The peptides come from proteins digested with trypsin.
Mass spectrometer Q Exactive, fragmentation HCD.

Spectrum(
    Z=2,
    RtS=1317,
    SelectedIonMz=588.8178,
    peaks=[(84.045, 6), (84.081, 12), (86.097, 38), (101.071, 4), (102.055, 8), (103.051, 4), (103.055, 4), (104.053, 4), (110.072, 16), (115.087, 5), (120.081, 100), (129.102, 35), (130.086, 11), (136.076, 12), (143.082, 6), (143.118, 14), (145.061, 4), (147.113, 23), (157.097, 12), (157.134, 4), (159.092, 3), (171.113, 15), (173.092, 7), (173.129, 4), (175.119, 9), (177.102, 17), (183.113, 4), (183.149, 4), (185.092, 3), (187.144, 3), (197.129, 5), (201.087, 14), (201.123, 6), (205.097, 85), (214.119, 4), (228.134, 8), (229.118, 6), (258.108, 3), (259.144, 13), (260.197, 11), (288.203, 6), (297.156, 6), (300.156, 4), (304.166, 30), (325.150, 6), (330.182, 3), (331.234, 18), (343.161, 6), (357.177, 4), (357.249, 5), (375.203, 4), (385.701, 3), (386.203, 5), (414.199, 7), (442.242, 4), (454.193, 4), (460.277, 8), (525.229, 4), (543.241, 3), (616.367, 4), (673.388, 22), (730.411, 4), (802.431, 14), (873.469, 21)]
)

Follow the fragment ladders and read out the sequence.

With a charge of 2+, the precursor at m/z 588.8178 amounts to 1175.621 Da as a neutral molecule.

From a start of water plus a proton (19.018), the y ions read from the C-terminal end:
y1 147.113: +128.095 = K
y2 260.197: +113.084 = L/I
y3 331.234: +71.037 = A
y4 460.277: +129.043 = E
y? 616.367: +156.090 = possibly R, or G + V (order not shown)
y? 673.388: +57.021 = G
y? 802.431: +129.043 = E
y? 873.469: +71.038 = A
Gap between the last y ion and the whole peptide (MH+): 303.16 = possibly F + R (order not shown)

The b series goes from the N-terminus, and its starting value is a proton (1.007):
b2 205.097: +204.090 = possibly F + G (order not shown)
b3 304.166: +99.069 = V
b4 375.203: +71.037 = A

Result: {204.090}VAEG{156.090}EALK, incomplete where a mass is shown. L = Leu or Ile.

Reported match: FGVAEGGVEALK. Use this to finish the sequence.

Gap 204.090 -> FG (204.090)
Gap 156.090 -> GV (156.090)
The whole peptide comes to 1175.619 Da, against 1175.621 measured.

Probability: 99%
Peak labels:
F immonium 120.081
b_2 205.097
L/I immonium 86.097
y_1-H2O 129.102
b_3 304.166
y_1 147.113
y_7 673.388
y_9 873.469
y_3 331.234
a_2 177.102
internal VA 171.113
internal VA-CO 143.118
internal AE 201.087
y_8 802.431
K-NH3 immonium 84.081
internal GV 157.097
y_1-NH3 130.086
y_2 260.197
E immonium 102.055
y_4 460.277
internal GVA 228.134
internal AE-CO 173.092
E-H2O immonium 84.045
internal VE-CO 201.123
internal VE 229.118
internal EGGV 343.161
internal GVAE 357.177
internal VAE 300.156
y_6 616.367
internal GGV 214.119
b_4 375.203
internal AEG 258.108